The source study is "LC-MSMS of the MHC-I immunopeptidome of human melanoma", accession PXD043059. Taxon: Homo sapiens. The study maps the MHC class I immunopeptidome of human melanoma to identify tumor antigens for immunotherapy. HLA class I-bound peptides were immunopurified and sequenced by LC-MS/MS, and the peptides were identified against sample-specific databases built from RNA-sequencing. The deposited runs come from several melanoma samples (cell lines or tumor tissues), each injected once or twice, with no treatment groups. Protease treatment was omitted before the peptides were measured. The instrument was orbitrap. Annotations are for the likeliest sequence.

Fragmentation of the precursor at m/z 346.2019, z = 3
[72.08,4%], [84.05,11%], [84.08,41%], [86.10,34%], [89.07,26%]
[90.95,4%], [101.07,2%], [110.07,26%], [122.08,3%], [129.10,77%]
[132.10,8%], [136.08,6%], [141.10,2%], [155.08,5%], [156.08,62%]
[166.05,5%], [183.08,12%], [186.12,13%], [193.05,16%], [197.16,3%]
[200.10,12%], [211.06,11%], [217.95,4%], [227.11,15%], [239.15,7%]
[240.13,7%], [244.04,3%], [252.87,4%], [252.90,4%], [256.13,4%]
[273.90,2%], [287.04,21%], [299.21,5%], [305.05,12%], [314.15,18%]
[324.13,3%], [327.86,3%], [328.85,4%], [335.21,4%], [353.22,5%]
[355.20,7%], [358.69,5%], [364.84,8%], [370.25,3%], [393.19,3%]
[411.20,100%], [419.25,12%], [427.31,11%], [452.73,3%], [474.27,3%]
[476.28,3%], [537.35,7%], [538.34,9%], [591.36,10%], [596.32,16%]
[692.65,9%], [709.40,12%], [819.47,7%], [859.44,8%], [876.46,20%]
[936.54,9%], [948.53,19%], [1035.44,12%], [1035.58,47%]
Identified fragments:
* 84.05 = imm Q-NH3
* 84.08 = imm K-NH3
* 86.10 = imm L/I
* 101.07 = imm Q
* 110.07 = imm H
* 156.08 = y1
* 183.08 = b2-NH3
* 186.12 = internal GK
* 200.10 = b2
* 227.11 = y2
* 256.13 = internal PSA
* 299.21 = internal KLG
* 314.15 = y3
* 355.20 = y7^2+
* 370.25 = internal QKL
* 393.19 = y4-H2O
* 411.20 = y4
* 419.25 = y8^2+
* 474.27 = y9-H2O^2+
* 596.32 = y6
* 709.40 = y7
* 948.53 = y9-NH3
Peptide: AQKLGKPSAH
Certainty: 0.99
Modifications: none | Molecular formula: C45H77N15O13 | Bonds covered: 7 of 9 | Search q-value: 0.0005 | Precursor neutral mass: 1035.584 Da